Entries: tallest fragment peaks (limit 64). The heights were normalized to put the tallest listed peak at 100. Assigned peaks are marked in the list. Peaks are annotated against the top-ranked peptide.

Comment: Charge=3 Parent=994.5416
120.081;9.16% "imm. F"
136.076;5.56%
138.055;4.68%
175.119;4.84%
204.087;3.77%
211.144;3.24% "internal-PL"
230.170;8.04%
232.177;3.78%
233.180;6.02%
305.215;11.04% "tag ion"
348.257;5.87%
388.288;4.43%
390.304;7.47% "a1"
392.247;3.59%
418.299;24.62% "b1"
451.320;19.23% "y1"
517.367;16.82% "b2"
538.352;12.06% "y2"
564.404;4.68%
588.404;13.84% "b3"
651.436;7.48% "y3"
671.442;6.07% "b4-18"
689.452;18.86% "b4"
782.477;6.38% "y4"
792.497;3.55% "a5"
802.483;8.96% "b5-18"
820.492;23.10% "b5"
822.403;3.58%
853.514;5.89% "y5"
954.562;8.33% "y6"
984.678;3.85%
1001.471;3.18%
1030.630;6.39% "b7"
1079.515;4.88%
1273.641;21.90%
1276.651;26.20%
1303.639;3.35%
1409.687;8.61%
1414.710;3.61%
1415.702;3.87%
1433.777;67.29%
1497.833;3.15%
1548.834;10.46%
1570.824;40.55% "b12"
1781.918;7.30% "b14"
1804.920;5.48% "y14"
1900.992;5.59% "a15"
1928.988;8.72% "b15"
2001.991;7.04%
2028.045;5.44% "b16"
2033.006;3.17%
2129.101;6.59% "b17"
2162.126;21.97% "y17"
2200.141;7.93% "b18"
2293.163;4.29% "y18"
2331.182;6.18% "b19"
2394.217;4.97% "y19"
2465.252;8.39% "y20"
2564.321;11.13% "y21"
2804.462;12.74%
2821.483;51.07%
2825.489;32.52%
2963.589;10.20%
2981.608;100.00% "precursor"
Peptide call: (tmtpro)-LVATMPLFANADPNFVTAMLSK(tmtpro) + a sodium ion in place of a proton (+21.982 Da) (site open)
Certainty: fairly confident, 90%
From protein: Potassium/sodium hyperpolarization-activated cyclic nucleotide-gated channel 1 (Hcn1, Q9JKB0); Observed mass: 2980.603 Da

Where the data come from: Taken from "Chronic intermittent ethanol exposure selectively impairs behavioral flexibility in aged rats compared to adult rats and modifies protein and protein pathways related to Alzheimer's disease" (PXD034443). Sample: Rattus norvegicus. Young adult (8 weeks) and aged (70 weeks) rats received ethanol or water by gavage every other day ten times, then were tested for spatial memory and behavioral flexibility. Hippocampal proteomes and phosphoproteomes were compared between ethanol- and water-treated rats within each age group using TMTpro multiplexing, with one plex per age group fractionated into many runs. Conditions of this sample: material: hippocampus; time: aged (70 weeks old at start); tmt mix: ethanol gavage and water gavage rats; fraction: 2. Enzyme: trypsin. Which instrument? Q Exactive HF.